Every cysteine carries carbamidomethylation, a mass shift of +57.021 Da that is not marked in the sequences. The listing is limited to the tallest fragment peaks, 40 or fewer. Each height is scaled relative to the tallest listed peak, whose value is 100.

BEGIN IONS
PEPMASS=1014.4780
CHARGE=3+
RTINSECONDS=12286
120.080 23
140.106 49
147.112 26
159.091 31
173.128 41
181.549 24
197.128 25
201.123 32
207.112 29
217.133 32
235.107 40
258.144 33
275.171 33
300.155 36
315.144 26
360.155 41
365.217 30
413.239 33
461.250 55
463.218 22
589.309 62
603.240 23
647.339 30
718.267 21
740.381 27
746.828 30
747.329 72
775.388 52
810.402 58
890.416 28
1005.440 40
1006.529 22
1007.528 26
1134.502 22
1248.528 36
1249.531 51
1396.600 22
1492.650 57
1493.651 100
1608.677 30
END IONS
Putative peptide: SFIK[Propionyl]DYPVVSIEDPFDQDDWGAWQK (probable)
Modifications: propionylation on K4 | Calculated mass: 3040.4131 Da | Precursor error: -0.3 ppm | Share of listed intensity explained: 79% | Bond coverage: 13 of 24 | Taxon: Homo sapiens | Neutral mass: 3040.412 Da
Annotated peaks:
imm F 120.080
y1 147.112
imm W 159.091
SI-CO internal 173.128
PV internal 197.128
SI internal 201.123
a2 207.112
b2 235.107
y2-NH3 258.144
y2 275.171
K[Propionyl]D internal 300.155
WQ internal 315.144
DPF internal 360.155
IK[Propionyl]D internal 413.239
y3 461.250
K[Propionyl]DY internal 463.218
y5 589.309
PFDQD internal 603.240
b5 647.339
PFDQDD internal 718.267
y12++ 746.828
y6 775.388
b6 810.402
y7 890.416
y8 1005.440
b8 1006.529
b8 M+1 1007.528
y10 1248.528
y10 M+1 1249.531
y12 1492.650
y12 M+1 1493.651

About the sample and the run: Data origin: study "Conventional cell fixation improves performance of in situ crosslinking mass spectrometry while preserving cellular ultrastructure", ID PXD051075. The study covers Escherichia coli and Homo sapiens. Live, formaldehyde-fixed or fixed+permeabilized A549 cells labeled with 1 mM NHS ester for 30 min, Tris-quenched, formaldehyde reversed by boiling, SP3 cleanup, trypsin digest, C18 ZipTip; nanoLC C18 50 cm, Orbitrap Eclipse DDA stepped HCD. Recorded for this sample: strain: A549; material: cells; treatment: no fixation; dose: 1 mM labeling reagent; time: 30 min labeling; medium: Ham's F-12K with 10% FBS. Peptides were generated by digestion with trypsin. Mass spectrometer: Orbitrap Eclipse. Fragmentation method: HCD.